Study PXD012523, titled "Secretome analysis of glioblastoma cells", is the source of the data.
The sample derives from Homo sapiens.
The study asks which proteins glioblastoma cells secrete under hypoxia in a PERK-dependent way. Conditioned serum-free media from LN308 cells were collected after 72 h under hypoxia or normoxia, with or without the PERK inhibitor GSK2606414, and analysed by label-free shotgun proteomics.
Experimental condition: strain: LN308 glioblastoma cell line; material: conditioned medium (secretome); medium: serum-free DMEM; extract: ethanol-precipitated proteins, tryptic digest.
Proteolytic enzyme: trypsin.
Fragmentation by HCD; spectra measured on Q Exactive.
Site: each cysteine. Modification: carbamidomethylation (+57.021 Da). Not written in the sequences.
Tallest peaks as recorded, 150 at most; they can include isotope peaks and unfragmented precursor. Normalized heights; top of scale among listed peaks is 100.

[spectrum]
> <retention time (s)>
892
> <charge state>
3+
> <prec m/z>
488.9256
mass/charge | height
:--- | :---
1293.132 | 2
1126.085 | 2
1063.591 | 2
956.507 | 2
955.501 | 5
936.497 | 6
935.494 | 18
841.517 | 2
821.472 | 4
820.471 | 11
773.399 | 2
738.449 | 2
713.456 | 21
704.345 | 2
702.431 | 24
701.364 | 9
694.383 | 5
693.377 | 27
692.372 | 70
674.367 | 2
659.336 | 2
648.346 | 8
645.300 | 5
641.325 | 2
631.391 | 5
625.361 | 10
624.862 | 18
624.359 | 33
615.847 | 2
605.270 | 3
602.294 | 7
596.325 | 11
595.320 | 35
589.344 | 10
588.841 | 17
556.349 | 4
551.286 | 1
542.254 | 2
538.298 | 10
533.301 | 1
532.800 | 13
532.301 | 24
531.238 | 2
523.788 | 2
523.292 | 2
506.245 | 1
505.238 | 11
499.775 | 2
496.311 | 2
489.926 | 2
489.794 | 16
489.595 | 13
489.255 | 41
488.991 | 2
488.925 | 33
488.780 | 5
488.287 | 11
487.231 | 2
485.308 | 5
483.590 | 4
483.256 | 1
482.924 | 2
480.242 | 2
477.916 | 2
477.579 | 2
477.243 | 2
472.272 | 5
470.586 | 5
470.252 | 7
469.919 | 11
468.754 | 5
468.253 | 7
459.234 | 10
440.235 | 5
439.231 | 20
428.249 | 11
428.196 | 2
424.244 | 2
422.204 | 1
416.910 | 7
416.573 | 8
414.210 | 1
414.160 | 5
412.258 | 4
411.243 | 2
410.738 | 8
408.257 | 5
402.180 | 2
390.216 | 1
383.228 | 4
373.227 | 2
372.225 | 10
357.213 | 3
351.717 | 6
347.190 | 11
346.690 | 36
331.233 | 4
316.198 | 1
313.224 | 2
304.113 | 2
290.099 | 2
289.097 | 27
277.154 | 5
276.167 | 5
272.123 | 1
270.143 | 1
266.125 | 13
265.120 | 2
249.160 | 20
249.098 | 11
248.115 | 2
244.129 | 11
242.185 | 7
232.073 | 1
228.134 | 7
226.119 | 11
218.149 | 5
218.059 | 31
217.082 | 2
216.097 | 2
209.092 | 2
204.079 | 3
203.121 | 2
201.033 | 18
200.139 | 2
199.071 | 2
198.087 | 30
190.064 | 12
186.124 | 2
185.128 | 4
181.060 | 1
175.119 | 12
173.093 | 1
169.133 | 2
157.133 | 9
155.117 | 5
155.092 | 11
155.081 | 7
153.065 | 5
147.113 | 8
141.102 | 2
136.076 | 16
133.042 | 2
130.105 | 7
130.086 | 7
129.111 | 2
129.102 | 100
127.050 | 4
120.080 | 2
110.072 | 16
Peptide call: GCALKDKPGVYTR, probability 99%
Mass error: -0.3 ppm
Cleavages seen: 12 of 12
Source protein: Urokinase-type plasminogen activator (PLAU, P00749)
Residues whose order the peaks leave open: none
Identified fragments:
ion	m/z
y1	175.119
y2	276.167
y3	439.231
y4	538.298
y5	595.320
y6	692.372
y6++	346.690
y7	820.471
y7++	410.738
y8	935.494
y8++	468.253
y9	1063.591
y9++	532.301
y10++	588.841
y11++	624.359
y11+++	416.573
y12+++	469.919
b2	218.059
b3	289.097
b4	402.180
b6	645.300
b7	773.399
y3-NH3	422.204
y6-H2O	674.367
y9-H2O++	523.292
y11-NH3++	615.847
a2	190.064
precursor-H2O+++	482.924
precursor+++	488.925
internal PG	155.081
internal AL-CO	157.133
internal AL	185.128
internal CA-CO	204.079
internal CA	232.073
internal LK	242.185
internal KD	244.129
internal YT	265.120
internal ALK	313.224
internal LKD	357.213
internal KDK	372.225
internal ALKD	428.249
internal LKDK	485.308
imm. C(cam)	133.042
imm. Y	136.076
b3 13C	290.099
y6++ 13C	347.190
internal KDK 13C	373.227
y7++ 13C	411.243
y11+++ 13C	416.910
y3 13C	440.235
y8++ 13C	468.754
y12+++ 13C	470.252
y12+++ 13C2	470.586
precursor-H2O+++ 13C	483.256
precursor+++ 13C	489.255
y9++ 13C	532.800
y9++ 13C2	533.301
y10++ 13C	589.344
y5 13C	596.325
y11++ 13C	624.862
y11++ 13C2	625.361
y6 13C	693.377
y6 13C2	694.383
y7 13C	821.472
y8 13C	936.497
Likely co-fragmented peptide: HQPTAIIAK, 2+, precursor 489.79. Ions: y1 147.113, y2 218.149, b2 266.125, y3 331.233, b6 648.346, y7 713.456, y8 841.517